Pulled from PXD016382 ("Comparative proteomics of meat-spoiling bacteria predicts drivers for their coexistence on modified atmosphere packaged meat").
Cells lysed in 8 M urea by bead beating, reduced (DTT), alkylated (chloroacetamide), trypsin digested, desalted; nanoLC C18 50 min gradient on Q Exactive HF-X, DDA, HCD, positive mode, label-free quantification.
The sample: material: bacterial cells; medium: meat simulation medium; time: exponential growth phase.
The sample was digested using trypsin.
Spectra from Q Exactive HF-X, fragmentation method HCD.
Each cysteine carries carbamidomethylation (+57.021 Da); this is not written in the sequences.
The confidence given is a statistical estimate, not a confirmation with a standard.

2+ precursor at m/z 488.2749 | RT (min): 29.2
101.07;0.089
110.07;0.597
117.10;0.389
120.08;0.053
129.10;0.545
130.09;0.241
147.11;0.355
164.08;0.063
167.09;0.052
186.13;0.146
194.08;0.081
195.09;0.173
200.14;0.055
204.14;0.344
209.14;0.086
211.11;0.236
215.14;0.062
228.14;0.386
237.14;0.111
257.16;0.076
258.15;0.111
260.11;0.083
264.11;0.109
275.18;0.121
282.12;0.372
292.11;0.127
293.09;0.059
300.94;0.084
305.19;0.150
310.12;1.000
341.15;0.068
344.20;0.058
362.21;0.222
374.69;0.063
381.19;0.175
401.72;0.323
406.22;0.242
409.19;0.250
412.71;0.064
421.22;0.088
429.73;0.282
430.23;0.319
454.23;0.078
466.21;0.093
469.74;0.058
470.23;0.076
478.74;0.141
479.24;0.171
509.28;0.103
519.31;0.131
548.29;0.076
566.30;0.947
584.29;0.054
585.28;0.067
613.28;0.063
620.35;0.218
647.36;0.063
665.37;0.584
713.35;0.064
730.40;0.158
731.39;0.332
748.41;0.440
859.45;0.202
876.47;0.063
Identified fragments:
y1: 147.11
y2: 275.18
y3: 406.22
y4: 519.31
y5: 620.35
y6: 748.41
y7: 876.47
b2: 228.14
y1-H2O: 129.10
y1-NH3: 130.09
y2-H2O: 257.16
y2-NH3: 258.15
y6-H2O: 730.40
y6-NH3: 731.39
y7-NH3: 859.45
y7-H2O^2: 429.73
b2-NH3: 211.11
a2: 200.14
imm. Q: 101.07
Peptide call: VQQTLMQK (prob. 0.99)
Formula: C41H74N12O13S | Share of listed intensity explained: 34% | Backbone bonds with an ion: 7 of 7 | Measured neutral mass: 974.535 Da | Stretches of unproven order: none